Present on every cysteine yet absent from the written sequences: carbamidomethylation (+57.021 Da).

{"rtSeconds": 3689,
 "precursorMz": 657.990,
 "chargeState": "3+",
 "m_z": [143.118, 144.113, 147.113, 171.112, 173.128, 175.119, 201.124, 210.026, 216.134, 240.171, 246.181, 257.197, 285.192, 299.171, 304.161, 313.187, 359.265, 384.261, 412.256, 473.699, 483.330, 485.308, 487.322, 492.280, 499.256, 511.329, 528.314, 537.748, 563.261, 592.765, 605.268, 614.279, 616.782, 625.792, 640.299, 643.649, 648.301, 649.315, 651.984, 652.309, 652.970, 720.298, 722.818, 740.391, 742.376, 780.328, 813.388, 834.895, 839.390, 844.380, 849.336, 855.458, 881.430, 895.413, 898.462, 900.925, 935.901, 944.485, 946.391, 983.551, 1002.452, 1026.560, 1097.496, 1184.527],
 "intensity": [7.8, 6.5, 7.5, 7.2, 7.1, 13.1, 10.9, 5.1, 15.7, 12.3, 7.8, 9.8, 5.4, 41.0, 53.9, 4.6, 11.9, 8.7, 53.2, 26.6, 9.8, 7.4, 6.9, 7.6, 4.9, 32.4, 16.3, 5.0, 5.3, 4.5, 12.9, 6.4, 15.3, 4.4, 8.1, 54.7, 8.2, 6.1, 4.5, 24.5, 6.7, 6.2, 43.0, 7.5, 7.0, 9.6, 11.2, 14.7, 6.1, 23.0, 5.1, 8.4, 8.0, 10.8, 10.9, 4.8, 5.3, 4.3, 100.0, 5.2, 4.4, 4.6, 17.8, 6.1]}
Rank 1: [Carbamyl]-KIKDPDASKPEDWDER
Chance of being right: 98%
Calculated mass: 1970.9334 Da | Share of listed intensity explained: 51% | Bond coverage: 13 of 15 | From protein: Calreticulin (CALR, P27797) | Location: 207-222 | Neutral mass: 1970.948 Da | Stretches of unproven order: A7-S8, W13-D14
Assigned peaks: [(175.119, "y1"), (304.161, "y2"), (605.268, "y4"), (720.298, "y5"), (849.336, "y6"), (946.391, "y7"), (473.699, "y7(2+)"), (537.748, "y8(2+)"), (616.782, "y10(2+)"), (722.818, "y12(2+)"), (780.328, "y13(2+)"), (844.380, "y14(2+)"), (563.261, "y14(3+)"), (900.925, "y15(2+)"), (285.192, "b2"), (528.314, "b4"), (313.187, "b5(2+)"), (740.391, "b6"), (898.462, "b8"), (1026.560, "b9"), (834.895, "b14(2+)"), (881.430, "b8-17"), (144.113, "a1"), (257.197, "a2"), (651.984, "prec-18(3+)"), (652.309, "prec-17(3+)"), (216.134, "internal SK")]

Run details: The sample comes from Homo sapiens. Experimental condition: material: glioblastoma cell line cells. Tandem mass spectra were obtained by HCD.